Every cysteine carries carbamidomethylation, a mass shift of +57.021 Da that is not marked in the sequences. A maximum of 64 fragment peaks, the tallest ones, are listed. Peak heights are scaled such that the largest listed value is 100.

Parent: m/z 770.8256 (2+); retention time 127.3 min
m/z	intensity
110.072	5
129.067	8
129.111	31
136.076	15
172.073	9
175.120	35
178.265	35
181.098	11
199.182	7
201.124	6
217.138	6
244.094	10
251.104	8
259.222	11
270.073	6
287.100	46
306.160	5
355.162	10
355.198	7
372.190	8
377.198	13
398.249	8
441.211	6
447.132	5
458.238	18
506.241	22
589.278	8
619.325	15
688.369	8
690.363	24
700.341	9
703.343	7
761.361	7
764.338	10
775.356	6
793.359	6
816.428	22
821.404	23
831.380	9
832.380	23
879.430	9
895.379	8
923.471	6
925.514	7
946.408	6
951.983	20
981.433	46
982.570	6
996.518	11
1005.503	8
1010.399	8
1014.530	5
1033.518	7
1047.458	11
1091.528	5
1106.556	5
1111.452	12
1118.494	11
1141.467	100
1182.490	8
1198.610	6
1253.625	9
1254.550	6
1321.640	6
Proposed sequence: GNDICCMAIEAMR
Match confidence: very high, 99%
Modified residues: only the fixed ones
Molecular formula: C59H101N19O21S4
Calculated mass: 1539.6302 Da
Matched intensity: 41%
Species: Rhizobium etli
Matched peaks: 1141.467 = y(9)+, 981.433 = y(8)+, 287.100 = b(3)+, 175.120 = y(1)+, 690.363 = y(6)+, 821.404 = y(7)+, 506.241 = y(4)+, 619.325 = y(5)+, 377.198 = y(3)+, 172.073 = b(2)+, 1254.550 = y(10)+, 270.073 = b(3)-NH3+, 306.160 = y(2)+
Probably co-isolated: IPSAVGYQPTLATDMGQM(+15.99)QER (3+, m/z 770.37): 688.369 = b(7)+, 764.338 = y(6)+, 816.428 = b(8)+, 895.379 = y(7)+, 1014.530 = b(10)+, 1111.452 = y(9)+, 1182.490 = y(10)+

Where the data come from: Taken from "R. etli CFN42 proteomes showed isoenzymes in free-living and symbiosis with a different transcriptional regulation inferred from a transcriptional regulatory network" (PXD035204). Species of origin: Rhizobium etli CFN 42. Conditions of this sample: strain: CFN42; material: bacteroids from root nodules; setting: symbiosis with Phaseolus vulgaris; time: 18 days post-inoculation. Enzymatic digestion was performed using trypsin. Mass spectrometer: LTQ. Fragmentation method: HCD.